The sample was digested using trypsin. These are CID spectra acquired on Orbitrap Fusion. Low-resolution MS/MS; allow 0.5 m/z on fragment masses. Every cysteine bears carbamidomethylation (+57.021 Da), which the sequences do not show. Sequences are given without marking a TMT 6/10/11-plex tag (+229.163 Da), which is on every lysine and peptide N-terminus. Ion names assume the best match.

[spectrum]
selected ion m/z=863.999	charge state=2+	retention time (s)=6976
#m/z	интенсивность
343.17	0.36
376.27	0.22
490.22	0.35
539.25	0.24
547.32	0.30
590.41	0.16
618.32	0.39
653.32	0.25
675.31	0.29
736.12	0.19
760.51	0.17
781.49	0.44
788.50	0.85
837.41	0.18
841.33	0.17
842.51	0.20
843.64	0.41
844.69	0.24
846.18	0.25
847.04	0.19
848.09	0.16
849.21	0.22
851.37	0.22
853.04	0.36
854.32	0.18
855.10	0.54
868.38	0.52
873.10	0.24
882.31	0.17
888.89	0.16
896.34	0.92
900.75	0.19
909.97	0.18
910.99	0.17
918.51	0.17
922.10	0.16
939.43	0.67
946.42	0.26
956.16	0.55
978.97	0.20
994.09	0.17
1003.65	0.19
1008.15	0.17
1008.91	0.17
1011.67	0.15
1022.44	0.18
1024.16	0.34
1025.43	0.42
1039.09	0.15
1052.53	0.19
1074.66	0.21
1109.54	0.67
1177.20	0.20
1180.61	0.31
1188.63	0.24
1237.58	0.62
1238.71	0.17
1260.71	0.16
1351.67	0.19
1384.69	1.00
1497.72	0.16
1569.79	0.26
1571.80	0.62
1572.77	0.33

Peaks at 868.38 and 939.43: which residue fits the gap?
The two peaks differ by 71.05; this matches alanine (A), residue mass 71.04.

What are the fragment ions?
1384.69: y12 | 788.50: b6 | 939.43: y7 | 1109.54: y9 | 1237.58: y11 | 855.10: precursor-H2O^2 | 868.38: y6 | 781.49: y5 | 618.32: b4 | 343.17: b1 | 490.22: b2 | 1180.61: y10 | 547.32: b3 | 675.31: b5 | 946.42: b8 | 653.32: y3 | 1188.63: b11 | 539.25: y2 | 376.27: y1 | 851.37: y6-NH3 | 1074.66: b10 | 1052.53: y8 | 1003.65: b9 | 1351.67: b12 | 1238.71: y11 isotope | 918.51: a8

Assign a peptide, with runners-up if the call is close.
IFGAGLASGANYK (secure)

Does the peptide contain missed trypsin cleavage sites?
No site was missed.